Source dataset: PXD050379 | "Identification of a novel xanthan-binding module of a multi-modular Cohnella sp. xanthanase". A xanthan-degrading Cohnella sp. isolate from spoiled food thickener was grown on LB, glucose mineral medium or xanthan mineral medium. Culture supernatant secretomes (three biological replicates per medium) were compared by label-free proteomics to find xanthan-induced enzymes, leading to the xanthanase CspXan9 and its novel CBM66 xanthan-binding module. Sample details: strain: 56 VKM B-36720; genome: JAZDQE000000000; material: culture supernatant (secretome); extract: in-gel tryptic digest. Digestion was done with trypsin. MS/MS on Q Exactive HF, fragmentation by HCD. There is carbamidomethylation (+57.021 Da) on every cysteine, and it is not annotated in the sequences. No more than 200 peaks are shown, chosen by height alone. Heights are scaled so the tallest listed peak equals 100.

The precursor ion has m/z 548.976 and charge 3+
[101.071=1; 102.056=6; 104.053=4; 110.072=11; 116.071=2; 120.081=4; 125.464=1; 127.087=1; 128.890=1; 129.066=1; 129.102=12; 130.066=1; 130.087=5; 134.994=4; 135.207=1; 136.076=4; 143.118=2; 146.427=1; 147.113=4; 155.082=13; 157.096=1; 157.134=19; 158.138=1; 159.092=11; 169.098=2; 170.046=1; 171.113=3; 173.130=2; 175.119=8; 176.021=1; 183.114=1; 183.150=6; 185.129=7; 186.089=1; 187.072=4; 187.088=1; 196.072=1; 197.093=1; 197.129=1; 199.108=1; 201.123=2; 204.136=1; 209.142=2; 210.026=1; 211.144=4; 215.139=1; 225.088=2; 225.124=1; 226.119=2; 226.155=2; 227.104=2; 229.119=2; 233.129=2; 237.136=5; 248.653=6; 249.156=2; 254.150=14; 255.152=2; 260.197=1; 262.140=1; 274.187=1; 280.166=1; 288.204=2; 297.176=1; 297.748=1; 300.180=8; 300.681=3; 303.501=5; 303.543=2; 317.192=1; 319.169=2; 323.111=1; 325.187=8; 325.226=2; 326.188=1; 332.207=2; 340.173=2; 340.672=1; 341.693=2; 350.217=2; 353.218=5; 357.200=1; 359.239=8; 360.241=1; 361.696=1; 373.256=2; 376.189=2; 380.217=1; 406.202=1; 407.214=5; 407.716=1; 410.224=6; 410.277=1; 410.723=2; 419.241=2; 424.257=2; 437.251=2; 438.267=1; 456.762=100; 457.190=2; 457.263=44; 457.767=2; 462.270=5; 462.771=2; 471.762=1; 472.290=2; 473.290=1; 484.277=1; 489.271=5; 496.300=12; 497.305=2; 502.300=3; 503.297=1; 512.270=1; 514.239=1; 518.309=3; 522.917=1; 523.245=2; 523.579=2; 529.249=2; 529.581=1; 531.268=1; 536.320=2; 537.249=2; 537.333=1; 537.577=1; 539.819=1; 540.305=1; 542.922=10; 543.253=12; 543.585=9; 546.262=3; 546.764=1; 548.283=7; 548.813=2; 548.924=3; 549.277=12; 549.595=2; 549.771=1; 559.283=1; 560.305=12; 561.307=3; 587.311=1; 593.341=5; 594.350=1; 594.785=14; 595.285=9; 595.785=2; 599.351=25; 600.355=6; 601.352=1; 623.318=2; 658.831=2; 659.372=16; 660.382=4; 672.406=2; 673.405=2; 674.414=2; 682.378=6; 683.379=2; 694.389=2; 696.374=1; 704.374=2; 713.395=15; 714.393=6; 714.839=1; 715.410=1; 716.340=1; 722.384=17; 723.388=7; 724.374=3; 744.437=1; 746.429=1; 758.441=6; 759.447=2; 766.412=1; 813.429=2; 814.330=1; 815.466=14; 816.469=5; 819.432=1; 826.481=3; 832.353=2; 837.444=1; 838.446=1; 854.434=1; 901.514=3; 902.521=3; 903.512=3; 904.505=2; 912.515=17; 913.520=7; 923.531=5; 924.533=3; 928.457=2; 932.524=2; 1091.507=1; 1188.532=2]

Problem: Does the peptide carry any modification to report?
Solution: Negative.

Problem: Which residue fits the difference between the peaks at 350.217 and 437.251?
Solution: Subtraction gives 87.034, which matches the residue mass of serine (S) (87.032).

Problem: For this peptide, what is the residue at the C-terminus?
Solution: R = arginine.

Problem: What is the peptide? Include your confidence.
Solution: {"HVLSVGEPLNPEVVR": 0.99}

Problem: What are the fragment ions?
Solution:
* 102.06 = Imm-E
* 110.07 = Imm-H
* 175.12 = y1
* 209.14 = a2
* 237.14 = b2
* 274.19 = y2
* 297.18 = b6++
* 300.18 = y5++
* 300.68 = y5++ M+1
* 325.19 = int. PLN
* 326.19 = int. PLN M+1
* 332.21 = b3-H2O
* 350.22 = b3
* 357.20 = y6++
* 361.70 = b7++
* 373.26 = y3
* 410.22 = b8++
* 410.72 = b8++ M+1
* 419.24 = b4-H2O
* 437.25 = b4
* 462.27 = y8++
* 462.77 = y8++ M+1
* 502.30 = y4
* 518.31 = b5-H2O
* 536.32 = b5
* 593.34 = b6
* 594.35 = b6 M+1
* 599.35 = y5
* 600.36 = y5 M+1
* 694.39 = a7
* 696.37 = y6-NH3
* 704.37 = b7-H2O
* 713.40 = y6
* 714.39 = y6 M+1
* 722.38 = b7
* 723.39 = b7 M+1
* 819.43 = b8
* 826.48 = y7
* 923.53 = y8
* 924.53 = y8 M+1
* 932.52 = b9

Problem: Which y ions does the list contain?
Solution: y1, y2, y3, y4, y5, y6, y7 and y8.

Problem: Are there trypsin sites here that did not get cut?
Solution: No site was missed.

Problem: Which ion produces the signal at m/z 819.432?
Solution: m/z 819.432 represents b8, namely the first 8 residues (HVLSVGEP), charge 1+.